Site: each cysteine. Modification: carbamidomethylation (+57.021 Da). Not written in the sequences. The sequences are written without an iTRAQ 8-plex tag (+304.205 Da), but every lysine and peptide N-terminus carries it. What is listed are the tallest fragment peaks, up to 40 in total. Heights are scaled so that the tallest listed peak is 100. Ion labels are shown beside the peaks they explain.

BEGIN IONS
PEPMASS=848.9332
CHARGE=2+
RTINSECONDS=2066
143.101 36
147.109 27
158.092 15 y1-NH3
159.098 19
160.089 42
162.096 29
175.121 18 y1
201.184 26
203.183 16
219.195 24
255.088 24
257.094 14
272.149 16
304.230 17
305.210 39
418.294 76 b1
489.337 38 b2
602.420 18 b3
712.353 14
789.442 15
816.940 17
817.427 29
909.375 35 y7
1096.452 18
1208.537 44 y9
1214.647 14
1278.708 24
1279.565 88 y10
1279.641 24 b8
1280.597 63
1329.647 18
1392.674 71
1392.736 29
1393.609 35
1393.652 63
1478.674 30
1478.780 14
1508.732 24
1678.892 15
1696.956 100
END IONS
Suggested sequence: IAIWTTECENR
P(correct): 99%
Error: -2.3 ppm
Cleavages seen: 6 of 10
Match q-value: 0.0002
Source protein: Eukaryotic translation initiation factor 4E (Eif4e, P63073)
Taxon: Mus musculus
Observed mass: 1695.852 Da
Order not shown by the fragments: T5-C8, E9-N10

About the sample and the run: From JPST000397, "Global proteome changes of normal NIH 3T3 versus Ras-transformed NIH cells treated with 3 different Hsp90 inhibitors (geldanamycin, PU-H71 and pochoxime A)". The specimen is from Mus musculus. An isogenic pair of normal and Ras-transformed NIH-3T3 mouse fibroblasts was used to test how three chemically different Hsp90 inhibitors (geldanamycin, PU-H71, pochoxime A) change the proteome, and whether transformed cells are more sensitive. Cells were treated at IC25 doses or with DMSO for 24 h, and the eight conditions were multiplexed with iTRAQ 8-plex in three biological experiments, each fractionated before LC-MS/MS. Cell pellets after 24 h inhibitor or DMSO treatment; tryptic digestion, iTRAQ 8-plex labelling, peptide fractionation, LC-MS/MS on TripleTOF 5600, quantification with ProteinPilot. Experimental condition: material: cultured fibroblast cells; time: 24 h treatment; medium: DMEM with 10% fetal bovine serum; mixed in run: normal NIH-3T3 and Ras-transformed NIH-3T3 cells treated with vehicle (DMSO), geldanamycin, PU-H71 or pochoxime A. The proteins had been digested by trypsin. The measurements were made on TripleTOF 5600.